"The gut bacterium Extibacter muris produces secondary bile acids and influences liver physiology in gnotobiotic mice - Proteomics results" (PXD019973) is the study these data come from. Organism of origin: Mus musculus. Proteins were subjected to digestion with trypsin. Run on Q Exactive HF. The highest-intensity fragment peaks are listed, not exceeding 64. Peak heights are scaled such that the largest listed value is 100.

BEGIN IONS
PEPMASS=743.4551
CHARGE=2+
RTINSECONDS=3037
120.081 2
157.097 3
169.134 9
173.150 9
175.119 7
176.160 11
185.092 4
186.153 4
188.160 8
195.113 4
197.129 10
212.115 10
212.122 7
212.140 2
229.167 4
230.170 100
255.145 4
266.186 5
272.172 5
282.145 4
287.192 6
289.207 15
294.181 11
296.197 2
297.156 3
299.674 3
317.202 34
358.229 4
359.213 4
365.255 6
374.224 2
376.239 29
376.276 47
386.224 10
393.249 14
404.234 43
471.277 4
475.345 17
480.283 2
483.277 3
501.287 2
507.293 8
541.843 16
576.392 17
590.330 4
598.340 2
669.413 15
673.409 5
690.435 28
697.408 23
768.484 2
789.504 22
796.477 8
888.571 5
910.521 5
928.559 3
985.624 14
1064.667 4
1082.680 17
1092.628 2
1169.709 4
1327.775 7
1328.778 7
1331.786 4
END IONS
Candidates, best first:
- (tmt)-SSPPVVNTVK(tmt) - secure, 99%
PTMs: a TMT 6/10/11-plex tag on the N-terminus and a TMT 6/10/11-plex tag on K10
Elemental formula: C61[13C]8H118N14[15N]2O19
Precursor error: -0.8 ppm
Intensity explained: 81%
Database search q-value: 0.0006
Observed mass: 1484.896 Da
Cleavage: one end was not made by the enzyme
Matched peaks: {"tag ion": 230.170, "y1": 376.276, "b2": 404.234, "b1": 317.202, "a2": 376.239, "y4": 690.435, "b5": 697.408, "y5": 789.504, "y2": 475.345, "y8": 1082.680, "y3": 576.392, "y8++": 541.843, "a1": 289.207, "a5": 669.413, "y7": 985.624, "PPVV internal": 393.249, "PPV internal": 294.181, "b2-H2O": 386.224, "PV internal": 197.129, "PV-CO internal": 169.134, "b6": 796.477, "PPVVN internal": 507.293, "b7": 910.521, "y4-NH3": 673.409, "y6": 888.571, "y9": 1169.709, "SP internal": 185.092, "SPP internal": 282.145, "y8-H2O": 1064.667, "PP internal": 195.113, "b3-H2O": 483.277, "SP-CO internal": 157.097, "b3": 501.287, "b4": 598.340, "a6": 768.484, "b9-H2O": 1092.628, "PVV internal": 296.197}